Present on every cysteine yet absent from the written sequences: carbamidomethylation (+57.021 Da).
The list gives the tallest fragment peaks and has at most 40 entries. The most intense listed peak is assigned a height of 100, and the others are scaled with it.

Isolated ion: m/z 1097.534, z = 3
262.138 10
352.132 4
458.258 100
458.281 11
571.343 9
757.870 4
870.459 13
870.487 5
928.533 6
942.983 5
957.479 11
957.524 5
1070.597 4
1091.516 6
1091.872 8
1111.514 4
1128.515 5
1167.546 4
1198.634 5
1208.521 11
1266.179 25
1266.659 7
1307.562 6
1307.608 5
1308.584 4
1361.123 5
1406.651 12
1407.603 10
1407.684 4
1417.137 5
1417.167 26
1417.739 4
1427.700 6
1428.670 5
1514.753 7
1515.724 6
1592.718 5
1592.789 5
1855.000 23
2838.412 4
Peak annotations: 262.138 y2; 352.132 b3; 458.258 y4; 571.343 y5; 757.870 y16++; 870.459 y8; 942.983 y19++; 957.479 y9; 1070.597 y10; 1091.516 p-H2O+++; 1091.872 p-NH3+++; 1198.634 y12; 1208.521 b11; 1307.562 b12; 1308.584 b12 iso1; 1406.651 b13; 1514.753 y16; 1592.718 b14; 2838.412 y28
First choice: GFM[+15.9949]TPDEISDVVVWLAGDGSGALSGNQIPVDK
Probability correct: 90%
Alternative assignments: -
Mods: oxidation on M3
Monoisotopic mass: 3289.5813 Da
Matched intensity: 57%
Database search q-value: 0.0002
Observed mass: 3289.580 Da
Stretches of unproven order: G1-M3, P5-V11, L15-A16, G17-S20, G21-A22, G25-Q27, P29-V30, D31-K32

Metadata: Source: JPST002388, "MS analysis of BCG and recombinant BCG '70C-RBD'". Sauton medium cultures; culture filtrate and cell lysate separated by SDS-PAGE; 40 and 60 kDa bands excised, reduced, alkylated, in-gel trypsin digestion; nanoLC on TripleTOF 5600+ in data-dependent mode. Proteins were digested with trypsin. For these measurements the instrument was TripleTOF 5600.